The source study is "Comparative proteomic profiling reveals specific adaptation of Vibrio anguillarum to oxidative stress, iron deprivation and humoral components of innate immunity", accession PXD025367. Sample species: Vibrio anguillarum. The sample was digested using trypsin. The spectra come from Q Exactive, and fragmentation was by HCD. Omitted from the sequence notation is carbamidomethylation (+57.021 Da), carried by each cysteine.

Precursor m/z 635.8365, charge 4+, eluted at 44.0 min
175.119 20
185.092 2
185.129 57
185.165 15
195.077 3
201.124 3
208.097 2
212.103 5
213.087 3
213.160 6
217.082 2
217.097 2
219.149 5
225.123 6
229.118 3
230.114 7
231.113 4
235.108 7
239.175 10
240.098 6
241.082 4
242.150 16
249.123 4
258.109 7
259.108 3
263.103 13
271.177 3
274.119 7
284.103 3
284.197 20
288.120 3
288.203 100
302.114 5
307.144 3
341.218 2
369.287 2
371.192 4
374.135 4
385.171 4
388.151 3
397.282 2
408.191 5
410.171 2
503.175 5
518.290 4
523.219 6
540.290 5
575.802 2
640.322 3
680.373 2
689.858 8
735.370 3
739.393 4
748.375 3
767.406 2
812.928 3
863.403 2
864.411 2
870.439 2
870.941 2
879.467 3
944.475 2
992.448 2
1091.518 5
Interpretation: LAVLQEFDFVVEDRPLEHDLR (near certain)
Modified residues: none
Calculated mass: 2539.3071 Da
Intensity explained: 73%
Bonds covered: 14 of 20
Order not fixed by the main ion series: L1-A2, Q5-F7, P15-E17, H18-D19
Assigned peaks:
175.119 20 y1
185.092 2 unassigned
185.129 57 b2
185.165 15 internal-VL-CO
195.077 3 unassigned
201.124 3 internal-VE-CO
208.097 2 unassigned
212.103 5 unassigned
213.087 3 unassigned
213.160 6 internal-VL
217.082 2 unassigned
217.097 2 unassigned
219.149 5 unassigned
225.123 6 unassigned
229.118 3 internal-VE
230.114 7 internal-QE-CO
231.113 4 unassigned
235.108 7 internal-FD-CO
239.175 10 unassigned
240.098 6 internal-QE-H2O
241.082 4 unassigned
242.150 16 internal-LQ
249.123 4 unassigned
258.109 7 internal-QE
259.108 3 unassigned
263.103 13 internal-FD
271.177 3 y2-NH3
274.119 7 unassigned
284.103 3 unassigned
284.197 20 b3
288.120 3 unassigned
288.203 100 y2
302.114 5 unassigned
307.144 3 unassigned
341.218 2 internal-VLQ
369.287 2 a4
371.192 4 internal-LQE
374.135 4 unassigned
385.171 4 unassigned
388.151 3 unassigned
397.282 2 b4
408.191 5 unassigned
410.171 2 internal-FDF
503.175 5 unassigned
518.290 4 y8++
523.219 6 unassigned
540.290 5 y4
575.802 2 y9++
640.322 3 y10++
680.373 2 unassigned
689.858 8 y11++
735.370 3 unassigned
739.393 4 y12++
748.375 3 unassigned
767.406 2 unassigned
812.928 3 y13++
863.403 2 unassigned
864.411 2 unassigned
870.439 2 y14++
870.941 2 y14++ iso1
879.467 3 y7
944.475 2 unassigned
992.448 2 unassigned
1091.518 5 unassigned